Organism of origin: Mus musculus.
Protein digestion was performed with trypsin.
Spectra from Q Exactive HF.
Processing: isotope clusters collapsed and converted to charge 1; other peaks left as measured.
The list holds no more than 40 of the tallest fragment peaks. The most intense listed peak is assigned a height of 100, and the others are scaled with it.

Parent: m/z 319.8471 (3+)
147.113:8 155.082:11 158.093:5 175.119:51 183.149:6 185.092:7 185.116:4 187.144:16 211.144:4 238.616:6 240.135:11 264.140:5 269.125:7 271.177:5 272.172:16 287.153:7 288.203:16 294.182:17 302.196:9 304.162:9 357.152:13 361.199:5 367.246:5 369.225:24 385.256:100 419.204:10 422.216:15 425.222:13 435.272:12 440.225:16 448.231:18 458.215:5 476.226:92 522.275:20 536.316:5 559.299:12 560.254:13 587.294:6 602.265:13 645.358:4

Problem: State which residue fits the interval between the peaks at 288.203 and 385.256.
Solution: The step is 97.053; proline (P) has residue mass 97.053 and matches it.

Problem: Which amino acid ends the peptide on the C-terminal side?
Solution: Arginine, written R.

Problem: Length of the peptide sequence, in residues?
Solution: 8 residues long.

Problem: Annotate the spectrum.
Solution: [(175.119, "y1 +R"), (288.203, "y2 +L"), (385.256, "y3 +P"), (419.204, "b3 +FRD"), (476.226, "b4 +G"), (238.616, "b4^2+"), (158.093, "y1-NH3"), (271.177, "y2-NH3"), (367.246, "y3-H2O"), (287.153, "b2-NH3"), (458.215, "b4-H2O"), (448.231, "a4"), (155.082, "int GP"), (183.149, "int PL-CO"), (211.144, "int PL")]

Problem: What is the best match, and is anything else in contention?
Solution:
* FRDGPPLR: 99%

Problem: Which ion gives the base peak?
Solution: Peak m/z 385.256 -> y3: the last 3 residues (PLR), charge 1+.